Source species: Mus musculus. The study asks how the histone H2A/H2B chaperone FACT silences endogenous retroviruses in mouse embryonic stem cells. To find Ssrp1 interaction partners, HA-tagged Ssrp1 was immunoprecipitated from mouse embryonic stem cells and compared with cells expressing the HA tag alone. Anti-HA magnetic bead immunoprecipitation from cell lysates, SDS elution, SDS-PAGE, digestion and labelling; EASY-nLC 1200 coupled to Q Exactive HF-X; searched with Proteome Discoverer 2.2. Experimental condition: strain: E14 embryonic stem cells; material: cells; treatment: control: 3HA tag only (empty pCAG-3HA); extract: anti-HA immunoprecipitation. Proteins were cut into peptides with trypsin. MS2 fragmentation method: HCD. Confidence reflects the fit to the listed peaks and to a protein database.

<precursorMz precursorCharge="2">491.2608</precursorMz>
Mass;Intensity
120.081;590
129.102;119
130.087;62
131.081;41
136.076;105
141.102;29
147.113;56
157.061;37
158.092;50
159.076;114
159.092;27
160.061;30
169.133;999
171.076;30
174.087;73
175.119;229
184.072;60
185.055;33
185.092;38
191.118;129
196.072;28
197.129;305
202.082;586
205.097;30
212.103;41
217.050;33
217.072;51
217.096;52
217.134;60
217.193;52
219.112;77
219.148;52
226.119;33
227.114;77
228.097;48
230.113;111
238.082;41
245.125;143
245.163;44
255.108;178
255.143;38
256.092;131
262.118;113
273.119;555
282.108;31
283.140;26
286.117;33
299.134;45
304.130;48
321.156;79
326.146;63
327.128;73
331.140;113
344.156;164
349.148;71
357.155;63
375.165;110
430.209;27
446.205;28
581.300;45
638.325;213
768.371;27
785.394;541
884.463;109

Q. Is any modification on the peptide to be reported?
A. None to report.

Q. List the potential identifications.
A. PVFGGSVYR (0.99)

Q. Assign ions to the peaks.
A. immonium F at 120.081; immonium Y at 136.076; y1-NH3 at 158.092; a2 at 169.133; y1 at 175.119; int GGS-H2O at 184.072; b2 at 197.129; int GGS at 202.082; int FG at 205.097; int FGG at 262.118; y2-NH3 at 321.156; int FGGS at 349.148; y5 at 581.300; y6 at 638.325; y7-NH3 at 768.371; y7 at 785.394; y8 at 884.463

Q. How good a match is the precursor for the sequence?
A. Referenced to the computed m/z of 491.2613, the error is -0.9 ppm.

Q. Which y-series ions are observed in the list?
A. y1, y5, y6, y7 and y8.

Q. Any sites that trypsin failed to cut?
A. Zero.